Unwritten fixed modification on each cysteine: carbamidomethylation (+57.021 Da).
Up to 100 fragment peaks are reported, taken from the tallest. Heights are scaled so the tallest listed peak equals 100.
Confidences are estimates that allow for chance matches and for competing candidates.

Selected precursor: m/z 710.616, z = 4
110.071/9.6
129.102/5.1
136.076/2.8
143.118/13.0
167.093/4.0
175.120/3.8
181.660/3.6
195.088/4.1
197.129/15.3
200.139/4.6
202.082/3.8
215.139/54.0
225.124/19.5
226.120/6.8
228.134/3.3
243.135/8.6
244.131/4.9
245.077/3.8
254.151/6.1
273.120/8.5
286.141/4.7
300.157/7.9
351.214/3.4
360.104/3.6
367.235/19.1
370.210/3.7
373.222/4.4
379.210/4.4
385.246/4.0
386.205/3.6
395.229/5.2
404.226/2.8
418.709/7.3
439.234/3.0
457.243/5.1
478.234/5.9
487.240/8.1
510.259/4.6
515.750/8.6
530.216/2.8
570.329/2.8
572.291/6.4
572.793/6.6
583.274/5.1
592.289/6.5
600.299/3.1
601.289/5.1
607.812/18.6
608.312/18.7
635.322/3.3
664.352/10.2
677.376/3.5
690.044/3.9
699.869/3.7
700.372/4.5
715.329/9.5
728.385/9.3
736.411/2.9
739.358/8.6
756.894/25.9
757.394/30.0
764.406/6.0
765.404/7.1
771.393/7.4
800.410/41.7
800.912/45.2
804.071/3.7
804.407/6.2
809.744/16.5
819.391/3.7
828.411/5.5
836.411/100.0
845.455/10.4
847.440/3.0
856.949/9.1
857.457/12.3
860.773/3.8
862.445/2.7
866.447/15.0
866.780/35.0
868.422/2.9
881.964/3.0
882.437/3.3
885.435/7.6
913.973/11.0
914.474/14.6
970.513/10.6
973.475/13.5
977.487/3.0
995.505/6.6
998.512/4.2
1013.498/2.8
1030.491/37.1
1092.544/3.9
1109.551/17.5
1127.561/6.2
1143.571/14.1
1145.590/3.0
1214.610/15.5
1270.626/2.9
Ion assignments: 175.12 -> y1, 404.23 -> y4, 592.29 -> y6, 739.36 -> y7, 836.41 -> y8, 418.71 -> y8^2, 973.48 -> y9, 487.24 -> y9^2, 1030.49 -> y10, 515.75 -> y10^2, 1143.57 -> y11, 572.29 -> y11^2, 1214.61 -> y12, 607.81 -> y12^2, 699.87 -> y14^2, 728.39 -> y15^2, 800.41 -> y17^2, 856.95 -> y18^2, 913.97 -> y19^2, 970.51 -> y20^2, 690.04 -> y21^3, 771.39 -> y23^3, 809.74 -> y24^3, 847.44 -> y25^3, 866.45 -> y26^3, 243.14 -> b2, 300.16 -> b3, 1127.56 -> b10, 819.39 -> y8-17, 478.23 -> y9-18^2, 225.12 -> b2-18, 395.23 -> b4-18, 510.26 -> b5-18, 995.51 -> b9-18, 1109.55 -> b10-18, 215.14 -> a2, 167.09 -> int GH-28, 195.09 -> int GH, 200.14 -> int LN-28, 202.08 -> int SGG, 228.13 -> int LN, 244.13 -> int DK, 245.08 -> int DE, 273.12 -> int SGGA, 286.14 -> int GID, 360.10 -> int DED, 379.21 -> int ALGH, 110.07 -> imm(H), 572.79 -> y11^2 13C, 608.31 -> y12^2 13C, 700.37 -> y14^2 13C, 800.91 -> y17^2 13C, 857.46 -> y18^2 13C, 866.78 -> y26^3 13C, 914.47 -> y19^2 13C
Plausible peptides:
- ELGIDEDKLNISGGAIALGHPFGMTGAR - high, 99%
Mods: none; Molecular formula: C123H199N35O40S; Calculated monoisotopic mass: 2838.4334 Da; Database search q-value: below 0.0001; Protein match: Probable beta-ketoacyl CoA thiolase FadA3 (fadA3, O53422); Location: 341-368; Residues the ladder does not order: E1-L2, E6-D7, S12-G13, A15-I16, G23-M24, T25-A27

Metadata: The sample originates from Mycobacterium tuberculosis H37Rv. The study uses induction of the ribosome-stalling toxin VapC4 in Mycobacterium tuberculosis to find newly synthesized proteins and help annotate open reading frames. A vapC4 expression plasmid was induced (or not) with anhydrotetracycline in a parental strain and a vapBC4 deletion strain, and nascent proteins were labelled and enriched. The digestion used trypsin. The spectra were recorded on Orbitrap Eclipse.